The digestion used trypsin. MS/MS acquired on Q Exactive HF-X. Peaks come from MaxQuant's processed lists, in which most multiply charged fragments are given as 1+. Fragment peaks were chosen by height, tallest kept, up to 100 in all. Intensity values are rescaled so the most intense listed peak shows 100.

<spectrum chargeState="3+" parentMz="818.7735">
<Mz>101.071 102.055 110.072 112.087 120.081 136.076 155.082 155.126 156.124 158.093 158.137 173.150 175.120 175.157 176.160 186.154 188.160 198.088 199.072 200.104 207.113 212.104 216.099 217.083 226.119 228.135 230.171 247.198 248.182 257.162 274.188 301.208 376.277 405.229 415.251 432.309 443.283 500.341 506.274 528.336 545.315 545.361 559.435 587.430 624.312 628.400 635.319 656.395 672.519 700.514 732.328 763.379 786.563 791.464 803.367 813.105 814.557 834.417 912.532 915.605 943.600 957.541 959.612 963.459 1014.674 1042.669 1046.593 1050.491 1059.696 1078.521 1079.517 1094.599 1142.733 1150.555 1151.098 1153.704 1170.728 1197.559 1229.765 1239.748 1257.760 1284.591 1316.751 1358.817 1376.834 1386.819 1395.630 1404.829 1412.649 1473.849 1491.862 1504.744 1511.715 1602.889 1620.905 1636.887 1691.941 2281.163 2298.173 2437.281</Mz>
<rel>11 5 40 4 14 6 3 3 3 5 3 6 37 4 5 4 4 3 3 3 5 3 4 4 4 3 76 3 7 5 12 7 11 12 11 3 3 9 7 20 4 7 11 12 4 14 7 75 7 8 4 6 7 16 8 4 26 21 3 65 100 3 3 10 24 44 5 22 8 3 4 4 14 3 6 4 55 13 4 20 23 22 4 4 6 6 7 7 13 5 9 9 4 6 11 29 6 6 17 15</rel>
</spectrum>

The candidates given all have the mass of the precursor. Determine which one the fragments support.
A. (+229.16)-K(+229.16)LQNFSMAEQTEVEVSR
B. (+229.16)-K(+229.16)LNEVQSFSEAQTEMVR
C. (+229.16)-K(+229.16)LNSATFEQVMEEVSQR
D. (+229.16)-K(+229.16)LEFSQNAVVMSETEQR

Option B. The number of matched b and y ions is 3 for A, 23 for B, 4 for C and 4 for D.

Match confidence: 99%
What each peak is:
101.071,immonium Q
102.055,immonium E
112.087,immonium R-NH3
120.081,immonium F
158.093,y1-NH3
175.120,y1
198.088,int. QS-H2O
199.072,int. SE-H2O
200.104,int. AQ
216.099,int. QS
217.083,int. SE
228.135,int. LN
230.171,whole tag
257.162,y2-NH3
274.188,y2
405.229,y3
559.435,a1
587.430,b1
635.319,y5
672.519,a2
700.514,b2
763.379,y6
786.563,a3
813.105,parent-NH3 3+
814.557,b3
834.417,y7
915.605,a4
943.600,b4
963.459,y8
1014.674,a5
1042.669,b5
1050.491,y9
1142.733,a6
1153.704,b6-NH3
1170.728,b6
1197.559,y10
1229.765,a7
1239.748,b7-H2O
1257.760,b7
1284.591,y11
1376.834,a8
1386.819,b8-H2O
1395.630,y12-NH3
1404.829,b8
1412.649,y12
1473.849,b9-H2O
1491.862,b9
1511.715,y13
1602.889,b10-H2O
1620.905,b10
1691.941,b11